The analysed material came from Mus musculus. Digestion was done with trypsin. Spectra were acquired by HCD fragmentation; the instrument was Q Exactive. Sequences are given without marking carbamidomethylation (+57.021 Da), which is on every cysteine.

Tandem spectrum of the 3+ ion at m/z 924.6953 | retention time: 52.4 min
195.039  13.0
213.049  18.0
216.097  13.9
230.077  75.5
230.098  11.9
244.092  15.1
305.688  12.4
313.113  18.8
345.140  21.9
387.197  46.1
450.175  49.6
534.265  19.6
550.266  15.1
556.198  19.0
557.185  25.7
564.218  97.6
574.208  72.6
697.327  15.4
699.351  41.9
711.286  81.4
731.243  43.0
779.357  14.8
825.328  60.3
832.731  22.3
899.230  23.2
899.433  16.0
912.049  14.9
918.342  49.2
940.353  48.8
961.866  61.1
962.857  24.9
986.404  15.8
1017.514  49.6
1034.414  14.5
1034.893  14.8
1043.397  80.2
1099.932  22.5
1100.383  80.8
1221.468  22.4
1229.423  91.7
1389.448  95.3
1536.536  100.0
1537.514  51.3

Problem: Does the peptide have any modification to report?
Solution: Yes; a diglycine remnant of ubiquitin on K10.

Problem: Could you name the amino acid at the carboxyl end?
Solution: Arginine [R].

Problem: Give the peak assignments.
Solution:
450.175	y(3)
564.218	y(4)
711.286	y(5)
825.328	y(6)
940.353	y(7)
1100.383	y(8)
1229.423	y(9)
1389.448	y(10)
1536.536	y(11)
918.342	y(13)^2
961.866	y(14)^2
1043.397	y(15)^2
1099.932	y(16)^2
1221.468	y(18)^2
230.077	b(2)
574.208	b(5)
1034.893	y(15)-NH3^2
213.049	b(2)-NH3
313.113	b(3)-H2O
556.198	b(5)-H2O
557.185	b(5)-NH3
216.097	internal-NT
244.092	internal-NE
345.140	internal-TNE
387.197	internal-SGK(+114.04)
534.265	internal-SGK(+114.04)F

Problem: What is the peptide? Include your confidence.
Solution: DNTNEIYSGK(+114.04)FCECDNFNCDR (very strong, 99%)

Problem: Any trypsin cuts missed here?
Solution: No, none.

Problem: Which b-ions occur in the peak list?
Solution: b2 and b5.